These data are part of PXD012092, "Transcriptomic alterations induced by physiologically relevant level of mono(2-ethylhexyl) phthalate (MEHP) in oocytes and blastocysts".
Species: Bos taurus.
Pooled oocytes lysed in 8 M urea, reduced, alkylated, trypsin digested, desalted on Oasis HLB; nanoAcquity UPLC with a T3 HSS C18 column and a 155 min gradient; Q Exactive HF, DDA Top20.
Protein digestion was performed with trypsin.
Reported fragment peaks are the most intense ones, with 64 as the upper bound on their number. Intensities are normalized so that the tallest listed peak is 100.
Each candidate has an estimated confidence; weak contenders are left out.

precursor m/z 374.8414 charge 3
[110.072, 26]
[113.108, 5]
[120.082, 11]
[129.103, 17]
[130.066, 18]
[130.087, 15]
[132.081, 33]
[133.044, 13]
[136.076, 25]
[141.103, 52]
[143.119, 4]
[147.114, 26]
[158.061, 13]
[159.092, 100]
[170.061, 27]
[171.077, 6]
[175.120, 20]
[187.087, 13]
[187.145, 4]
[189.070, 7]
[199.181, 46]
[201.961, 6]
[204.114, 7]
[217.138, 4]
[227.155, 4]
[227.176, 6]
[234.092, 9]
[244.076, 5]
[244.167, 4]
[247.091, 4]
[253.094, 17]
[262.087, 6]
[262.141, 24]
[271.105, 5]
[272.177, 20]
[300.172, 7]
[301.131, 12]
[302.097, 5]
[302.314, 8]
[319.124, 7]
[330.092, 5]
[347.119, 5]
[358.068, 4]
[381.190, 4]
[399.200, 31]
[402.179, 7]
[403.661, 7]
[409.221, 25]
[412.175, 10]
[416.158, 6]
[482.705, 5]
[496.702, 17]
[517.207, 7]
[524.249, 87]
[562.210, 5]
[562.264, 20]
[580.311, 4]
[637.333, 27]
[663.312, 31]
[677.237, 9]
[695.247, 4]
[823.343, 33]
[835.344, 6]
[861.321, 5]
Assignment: LWC[Carbamidomethyl]TYHDK 99%
Modified residues: carbamidomethylation on C3
Molecular formula: C51H71N13O14S
Calculated monoisotopic mass: 1121.4964 Da
Intensity explained: 45%
Bonds covered: 6 of 7
Peak identities:
[110.072, 26] imm(H)
[113.108, 5] n/a
[120.082, 11] n/a
[129.103, 17] y1-H2O
[130.066, 18] n/a
[130.087, 15] y1-NH3
[132.081, 33] n/a
[133.044, 13] imm(C(cam))
[136.076, 25] imm(Y)
[141.103, 52] n/a
[143.119, 4] n/a
[147.114, 26] y1
[158.061, 13] n/a
[159.092, 100] imm(W)
[170.061, 27] n/a
[171.077, 6] n/a
[175.120, 20] n/a
[187.087, 13] n/a
[187.145, 4] n/a
[189.070, 7] n/a
[199.181, 46] n/a
[201.961, 6] n/a
[204.114, 7] n/a
[217.138, 4] n/a
[227.155, 4] n/a
[227.176, 6] n/a
[234.092, 9] n/a
[244.076, 5] n/a
[244.167, 4] n/a
[247.091, 4] n/a
[253.094, 17] n/a
[262.087, 6] n/a
[262.141, 24] y2
[271.105, 5] n/a
[272.177, 20] a2
[300.172, 7] b2
[301.131, 12] n/a
[302.097, 5] n/a
[302.314, 8] n/a
[319.124, 7] n/a
[330.092, 5] n/a
[347.119, 5] n/a
[358.068, 4] n/a
[381.190, 4] y3-H2O
[399.200, 31] y3
[402.179, 7] int. TYH
[403.661, 7] y6-NH3++
[409.221, 25] n/a
[412.175, 10] y6++
[416.158, 6] int. YHD
[482.705, 5] n/a
[496.702, 17] y7-NH3++
[517.207, 7] int. TYHD
[524.249, 87] n/a
[562.210, 5] int. C[Carbamidomethyl]TYH
[562.264, 20] y4
[580.311, 4] n/a
[637.333, 27] n/a
[663.312, 31] y5
[677.237, 9] n/a
[695.247, 4] n/a
[823.343, 33] y6
[835.344, 6] n/a
[861.321, 5] n/a